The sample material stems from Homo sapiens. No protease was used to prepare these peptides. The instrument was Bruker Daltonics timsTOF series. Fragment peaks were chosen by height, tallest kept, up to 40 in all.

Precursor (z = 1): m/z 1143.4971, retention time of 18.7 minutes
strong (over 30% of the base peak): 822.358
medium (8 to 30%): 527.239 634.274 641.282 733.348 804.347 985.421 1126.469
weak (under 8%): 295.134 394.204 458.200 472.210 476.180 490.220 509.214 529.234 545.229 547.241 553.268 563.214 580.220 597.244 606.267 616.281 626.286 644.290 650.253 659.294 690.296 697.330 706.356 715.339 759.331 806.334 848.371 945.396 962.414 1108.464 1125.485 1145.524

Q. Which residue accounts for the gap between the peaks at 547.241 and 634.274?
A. The gap amounts to 87.033; the matching residue is serine (S) at residue mass 87.032.

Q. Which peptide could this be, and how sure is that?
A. ASYPGASVDNY - 99%

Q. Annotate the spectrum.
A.
m/z 458.200: b5-H2O
m/z 527.239: internal PGASVD
m/z 529.234: b6-H2O
m/z 547.241: b6
m/z 580.220: y5-NH3
m/z 597.244: y5
m/z 616.281: b7-H2O
m/z 634.274: b7
m/z 715.339: b8-H2O
m/z 733.348: b8
m/z 804.347: y8-H2O
m/z 822.358: y8
m/z 848.371: b9
m/z 945.396: b10-NH3
m/z 962.414: b10
m/z 985.421: y9
m/z 1125.485: p-H2O
m/z 1126.469: p-NH3

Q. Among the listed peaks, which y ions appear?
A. y5, y8 and y9.

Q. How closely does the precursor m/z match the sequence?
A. The theoretical m/z is 1143.4953, which gives an error of +1.6 ppm.